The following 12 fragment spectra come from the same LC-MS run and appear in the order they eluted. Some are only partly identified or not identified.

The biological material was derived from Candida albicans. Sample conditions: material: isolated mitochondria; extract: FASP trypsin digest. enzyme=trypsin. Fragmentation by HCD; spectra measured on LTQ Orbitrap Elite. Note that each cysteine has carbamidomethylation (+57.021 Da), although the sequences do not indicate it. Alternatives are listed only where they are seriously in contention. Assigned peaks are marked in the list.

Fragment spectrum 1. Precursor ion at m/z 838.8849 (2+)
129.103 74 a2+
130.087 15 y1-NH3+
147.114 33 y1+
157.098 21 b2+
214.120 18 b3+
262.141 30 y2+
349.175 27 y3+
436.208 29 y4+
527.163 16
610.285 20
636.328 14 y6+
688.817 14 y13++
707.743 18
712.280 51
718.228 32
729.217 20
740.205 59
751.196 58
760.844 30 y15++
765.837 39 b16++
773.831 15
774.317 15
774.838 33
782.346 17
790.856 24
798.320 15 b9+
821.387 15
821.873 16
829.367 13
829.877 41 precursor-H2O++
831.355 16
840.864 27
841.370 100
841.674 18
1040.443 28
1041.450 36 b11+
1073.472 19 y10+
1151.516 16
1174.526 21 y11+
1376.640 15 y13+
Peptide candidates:
  GVGSTTTGDKDTVSSDK and a sodium ion in place of a proton (+21.982 Da), position not fixed by the fragments (90%)
Species: Candida albicans

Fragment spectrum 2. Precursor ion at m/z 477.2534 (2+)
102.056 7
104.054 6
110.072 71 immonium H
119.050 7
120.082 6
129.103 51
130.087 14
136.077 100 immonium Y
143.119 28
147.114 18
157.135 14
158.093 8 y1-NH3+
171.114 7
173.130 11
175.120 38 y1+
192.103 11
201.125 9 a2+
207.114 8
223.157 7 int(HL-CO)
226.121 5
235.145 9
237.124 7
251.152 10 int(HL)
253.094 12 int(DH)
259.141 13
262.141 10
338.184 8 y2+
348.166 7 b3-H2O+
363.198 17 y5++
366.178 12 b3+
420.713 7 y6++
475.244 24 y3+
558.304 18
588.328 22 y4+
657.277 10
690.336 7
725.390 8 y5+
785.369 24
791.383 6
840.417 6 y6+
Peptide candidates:
  IDHLHYR (99%)
Modifications: none
Matched intensity: 55%
Species: Candida albicans

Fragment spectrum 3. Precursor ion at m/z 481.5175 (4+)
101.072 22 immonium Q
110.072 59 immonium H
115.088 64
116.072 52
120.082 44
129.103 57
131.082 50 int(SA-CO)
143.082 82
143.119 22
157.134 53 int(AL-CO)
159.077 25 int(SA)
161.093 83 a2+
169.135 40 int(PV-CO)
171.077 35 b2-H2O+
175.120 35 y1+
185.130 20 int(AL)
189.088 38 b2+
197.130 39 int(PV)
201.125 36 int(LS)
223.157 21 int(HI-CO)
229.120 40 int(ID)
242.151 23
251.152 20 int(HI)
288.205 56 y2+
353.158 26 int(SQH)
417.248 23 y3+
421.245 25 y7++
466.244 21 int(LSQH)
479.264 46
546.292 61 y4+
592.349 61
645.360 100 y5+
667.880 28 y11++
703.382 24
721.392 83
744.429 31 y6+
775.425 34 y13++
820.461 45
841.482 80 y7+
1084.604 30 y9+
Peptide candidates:
  TSALSQHIDKPVVEEIR picked at isotope +1 (99%)
Modifications: none
Matched intensity: 65%
Species: Candida albicans

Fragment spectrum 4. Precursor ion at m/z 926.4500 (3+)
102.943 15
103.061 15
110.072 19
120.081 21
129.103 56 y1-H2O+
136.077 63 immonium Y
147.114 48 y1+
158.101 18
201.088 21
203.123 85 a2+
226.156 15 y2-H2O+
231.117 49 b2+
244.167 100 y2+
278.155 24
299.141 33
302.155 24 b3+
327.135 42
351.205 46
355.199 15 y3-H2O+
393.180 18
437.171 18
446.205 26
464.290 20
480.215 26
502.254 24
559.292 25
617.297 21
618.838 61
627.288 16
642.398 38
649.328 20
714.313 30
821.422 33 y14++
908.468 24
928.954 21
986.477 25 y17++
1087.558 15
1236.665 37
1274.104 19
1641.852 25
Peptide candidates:
  MVAESSSIDNTPNDVEAQRPVYEPK picked at isotope +1 (90%)
Modifications: none
Matched intensity: 41%
Species: Candida albicans

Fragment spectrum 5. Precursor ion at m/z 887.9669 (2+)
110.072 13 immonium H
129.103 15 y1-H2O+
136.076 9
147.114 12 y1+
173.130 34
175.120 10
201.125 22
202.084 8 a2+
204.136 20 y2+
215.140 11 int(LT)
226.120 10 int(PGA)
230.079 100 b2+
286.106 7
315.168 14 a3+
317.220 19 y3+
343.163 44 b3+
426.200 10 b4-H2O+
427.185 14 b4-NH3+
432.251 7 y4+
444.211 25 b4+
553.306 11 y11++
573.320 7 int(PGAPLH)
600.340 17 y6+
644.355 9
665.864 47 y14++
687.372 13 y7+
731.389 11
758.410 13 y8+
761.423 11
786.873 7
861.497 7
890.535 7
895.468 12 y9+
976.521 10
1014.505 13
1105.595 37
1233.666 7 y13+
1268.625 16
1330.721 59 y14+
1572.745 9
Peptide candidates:
  DNLTPGAPLHASPADLGK picked at isotope +1 (99%)
Modifications: none
Matched intensity: 70%
Species: Candida albicans

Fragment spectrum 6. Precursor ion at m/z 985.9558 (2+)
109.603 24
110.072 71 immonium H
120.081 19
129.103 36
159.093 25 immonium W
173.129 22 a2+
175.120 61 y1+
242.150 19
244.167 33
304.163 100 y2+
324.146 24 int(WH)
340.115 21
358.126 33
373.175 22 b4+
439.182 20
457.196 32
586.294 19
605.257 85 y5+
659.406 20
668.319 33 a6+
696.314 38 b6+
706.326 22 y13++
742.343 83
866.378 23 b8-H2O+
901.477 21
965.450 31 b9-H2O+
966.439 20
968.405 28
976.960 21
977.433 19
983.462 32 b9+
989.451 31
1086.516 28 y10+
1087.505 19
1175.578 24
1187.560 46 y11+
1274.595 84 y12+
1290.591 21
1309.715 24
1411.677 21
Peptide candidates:
  SIGDWHSTVPVADGEDER picked at isotope +1 (99%)
Modifications: none
Matched intensity: 55%
Species: Candida albicans

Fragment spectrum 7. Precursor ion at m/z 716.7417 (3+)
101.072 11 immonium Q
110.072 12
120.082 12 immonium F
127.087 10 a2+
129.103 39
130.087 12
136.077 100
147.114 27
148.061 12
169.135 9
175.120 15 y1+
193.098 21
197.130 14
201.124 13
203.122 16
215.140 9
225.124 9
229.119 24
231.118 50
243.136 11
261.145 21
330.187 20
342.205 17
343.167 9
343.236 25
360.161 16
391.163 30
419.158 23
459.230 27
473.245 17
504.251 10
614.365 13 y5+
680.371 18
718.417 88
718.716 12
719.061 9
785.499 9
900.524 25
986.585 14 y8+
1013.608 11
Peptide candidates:
  GPNQISLPPKEPFKPITQR picked at isotope +1 (40%)

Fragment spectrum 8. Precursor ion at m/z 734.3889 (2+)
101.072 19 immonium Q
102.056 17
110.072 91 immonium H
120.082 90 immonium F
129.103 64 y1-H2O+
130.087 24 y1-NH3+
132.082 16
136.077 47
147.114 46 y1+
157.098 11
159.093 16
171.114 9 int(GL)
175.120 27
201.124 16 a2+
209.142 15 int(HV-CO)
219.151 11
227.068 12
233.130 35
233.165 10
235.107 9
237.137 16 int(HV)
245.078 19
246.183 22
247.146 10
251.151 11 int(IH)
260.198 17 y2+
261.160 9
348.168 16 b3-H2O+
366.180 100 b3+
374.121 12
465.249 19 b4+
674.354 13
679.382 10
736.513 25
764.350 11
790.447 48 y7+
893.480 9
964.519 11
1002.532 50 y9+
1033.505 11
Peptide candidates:
  DIHVPDPFTQGLK picked at isotope +1 (90%)
Modifications: none
Matched intensity: 64%
Species: Candida albicans

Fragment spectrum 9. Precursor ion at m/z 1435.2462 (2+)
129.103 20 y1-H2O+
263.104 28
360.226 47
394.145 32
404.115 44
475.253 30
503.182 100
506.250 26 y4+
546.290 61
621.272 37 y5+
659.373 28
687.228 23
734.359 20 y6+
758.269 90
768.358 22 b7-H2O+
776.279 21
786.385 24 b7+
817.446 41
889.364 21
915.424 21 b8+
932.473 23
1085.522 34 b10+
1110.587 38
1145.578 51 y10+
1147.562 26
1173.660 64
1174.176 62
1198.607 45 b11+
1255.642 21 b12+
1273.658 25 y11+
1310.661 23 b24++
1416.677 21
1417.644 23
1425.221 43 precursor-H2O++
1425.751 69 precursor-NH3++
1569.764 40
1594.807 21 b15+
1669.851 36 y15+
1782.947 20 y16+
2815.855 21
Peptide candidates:
  EYLSGVHEGLLGPLEKPQSVIDEETK picked at isotope +2 (90%)
Modifications: none
Matched intensity: 39%
Species: Candida albicans

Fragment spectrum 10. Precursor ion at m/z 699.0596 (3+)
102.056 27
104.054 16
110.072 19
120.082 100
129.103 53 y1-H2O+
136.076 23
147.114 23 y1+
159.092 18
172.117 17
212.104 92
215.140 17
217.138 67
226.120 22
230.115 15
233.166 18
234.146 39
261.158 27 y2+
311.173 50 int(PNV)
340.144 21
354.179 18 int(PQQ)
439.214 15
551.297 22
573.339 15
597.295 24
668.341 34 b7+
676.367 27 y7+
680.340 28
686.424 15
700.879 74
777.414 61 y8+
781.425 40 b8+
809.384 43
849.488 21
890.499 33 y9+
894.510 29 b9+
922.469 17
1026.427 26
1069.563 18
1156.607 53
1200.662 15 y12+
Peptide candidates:
  TPQQAAAIIPNVITGSTGLNK picked at isotope +1 (90%)
Modifications: none
Matched intensity: 32%
Species: Candida albicans

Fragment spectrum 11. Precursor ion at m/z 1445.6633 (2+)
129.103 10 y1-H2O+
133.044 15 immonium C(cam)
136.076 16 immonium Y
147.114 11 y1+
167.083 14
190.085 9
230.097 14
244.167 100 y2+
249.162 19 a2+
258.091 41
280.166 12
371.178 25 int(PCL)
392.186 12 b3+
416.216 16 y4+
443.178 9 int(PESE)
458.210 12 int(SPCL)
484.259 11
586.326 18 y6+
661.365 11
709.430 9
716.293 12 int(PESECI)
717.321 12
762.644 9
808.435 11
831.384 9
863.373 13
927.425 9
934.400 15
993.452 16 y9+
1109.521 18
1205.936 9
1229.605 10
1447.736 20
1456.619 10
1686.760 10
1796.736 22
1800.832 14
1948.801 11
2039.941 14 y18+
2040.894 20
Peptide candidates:
  IYDSPCLPESECIFAIYEDGIGDPK picked at isotope +2 (90%)
Modifications: only the fixed ones
Matched intensity: 47%
Species: Candida albicans

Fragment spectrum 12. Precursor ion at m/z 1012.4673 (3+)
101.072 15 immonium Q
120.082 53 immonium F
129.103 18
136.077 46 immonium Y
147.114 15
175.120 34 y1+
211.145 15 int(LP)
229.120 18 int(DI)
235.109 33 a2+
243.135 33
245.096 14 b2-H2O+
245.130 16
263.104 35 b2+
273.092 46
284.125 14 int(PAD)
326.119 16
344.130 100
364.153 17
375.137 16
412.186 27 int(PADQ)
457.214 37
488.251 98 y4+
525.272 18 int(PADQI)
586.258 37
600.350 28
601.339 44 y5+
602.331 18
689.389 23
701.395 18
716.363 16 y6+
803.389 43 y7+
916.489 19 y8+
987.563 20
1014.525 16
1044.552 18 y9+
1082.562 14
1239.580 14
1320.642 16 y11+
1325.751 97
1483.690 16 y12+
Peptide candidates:
  DFVNDYCLPADQIYFEQLSDIPSER picked at isotope +1 (60%)
  DFVN[Deamidated]DYCLPADQIYFEQLSDIPSER (25%)
  DFVNDYCLPADQ[Deamidated]IYFEQLSDIPSER (5%)
The 1 Da shift has two readings: isotope or deamidation.
Species: Candida albicans